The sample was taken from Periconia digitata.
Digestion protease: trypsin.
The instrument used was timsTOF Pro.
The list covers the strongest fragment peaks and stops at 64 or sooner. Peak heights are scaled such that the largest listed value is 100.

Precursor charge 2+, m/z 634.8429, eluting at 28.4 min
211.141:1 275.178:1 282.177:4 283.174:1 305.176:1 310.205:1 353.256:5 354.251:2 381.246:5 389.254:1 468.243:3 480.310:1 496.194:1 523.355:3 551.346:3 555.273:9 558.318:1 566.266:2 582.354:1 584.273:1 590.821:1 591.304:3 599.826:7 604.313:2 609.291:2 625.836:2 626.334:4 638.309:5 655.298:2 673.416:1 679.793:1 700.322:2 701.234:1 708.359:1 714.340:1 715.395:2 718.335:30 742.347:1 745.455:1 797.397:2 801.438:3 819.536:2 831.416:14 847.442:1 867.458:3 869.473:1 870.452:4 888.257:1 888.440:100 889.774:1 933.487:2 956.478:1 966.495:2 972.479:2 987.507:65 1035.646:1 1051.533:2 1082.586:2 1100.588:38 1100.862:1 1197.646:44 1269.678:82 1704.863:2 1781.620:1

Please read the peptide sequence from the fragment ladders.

A precursor at m/z 634.8429 with charge 2+ means a neutral mass of 1267.671 Da.

The y-ion series, read from the C-terminus, with a start of 19.018 (water plus a proton):
y? 305.176: +286.158 = a gap that this step does not resolve
y? 468.243: +163.067 = Y
y? 555.273: +87.030 = S
y? 718.335: +163.062 = Y
y? 831.416: +113.081 = L/I
y? 888.440: +57.024 = G
y? 987.507: +99.067 = V
y? 1100.588: +113.081 = L/I
y? 1197.646: +97.058 = P
Whole peptide (MH+) minus the last y ion: 71.03 = A

b ions: N-terminus first, starting mass one proton (1.007):
b? 282.177: +281.170 = a gap that this step does not resolve
b? 381.246: +99.069 = V
b? 551.346: +170.100 = a gap that could be A + V, or G + L/I
b? 801.438: +250.092 = a gap that could be S + Y

Result: APLVGLYSY<286.158>, incomplete where a mass is shown. Read L as L or I.

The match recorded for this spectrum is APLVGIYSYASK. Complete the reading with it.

286.158: ASK, 286.164 by calculation
Calculated mass 1267.681 Da; observed 1267.671 Da.

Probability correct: 99%
Peaks accounted for:
  305.176 y3
  468.243 y4
  555.273 y5
  718.335 y6
  831.416 y7
  888.440 y8
  987.507 y9
  1100.588 y10
  1197.646 y11
  282.177 b3
  381.246 b4
  551.346 b6
  801.438 b8
  700.322 y6-H2O
  1082.586 y10-H2O
  590.821 y11-NH3(2+)
  523.355 a6
  625.836 prec-H2O(2+)
  626.334 prec-NH3(2+)
  211.141 int PL
  480.310 int PLVGI